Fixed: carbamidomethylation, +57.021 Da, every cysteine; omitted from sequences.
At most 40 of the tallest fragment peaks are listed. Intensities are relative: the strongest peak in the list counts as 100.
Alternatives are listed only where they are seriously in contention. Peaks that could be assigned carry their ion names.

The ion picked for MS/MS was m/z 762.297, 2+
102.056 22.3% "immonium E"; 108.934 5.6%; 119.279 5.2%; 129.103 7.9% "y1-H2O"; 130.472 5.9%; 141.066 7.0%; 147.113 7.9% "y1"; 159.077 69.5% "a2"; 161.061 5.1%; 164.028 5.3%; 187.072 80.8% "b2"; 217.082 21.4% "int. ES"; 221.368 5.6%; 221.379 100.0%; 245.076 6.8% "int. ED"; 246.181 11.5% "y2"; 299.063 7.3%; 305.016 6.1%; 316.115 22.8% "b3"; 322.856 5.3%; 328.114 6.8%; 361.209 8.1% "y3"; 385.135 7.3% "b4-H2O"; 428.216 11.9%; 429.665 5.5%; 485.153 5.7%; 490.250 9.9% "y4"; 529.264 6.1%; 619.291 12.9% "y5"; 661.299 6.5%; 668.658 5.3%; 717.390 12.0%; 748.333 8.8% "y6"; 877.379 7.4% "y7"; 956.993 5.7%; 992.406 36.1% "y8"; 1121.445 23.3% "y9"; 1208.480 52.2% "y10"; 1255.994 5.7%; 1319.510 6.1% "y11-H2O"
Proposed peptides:
- DAESEDEEEEDVK (confident)
Formula: C59H90N14O33
Theoretical neutral mass: 1522.5795 Da
Cleavages seen: 11 of 12
Protein's organism: Homo sapiens
Observed mass: 1522.579 Da

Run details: The sample material stems from Homo sapiens. Sample conditions: material: bladder tissue; method: LC-MS/MS, Q Exactive HF. Which fragmentation method? HCD.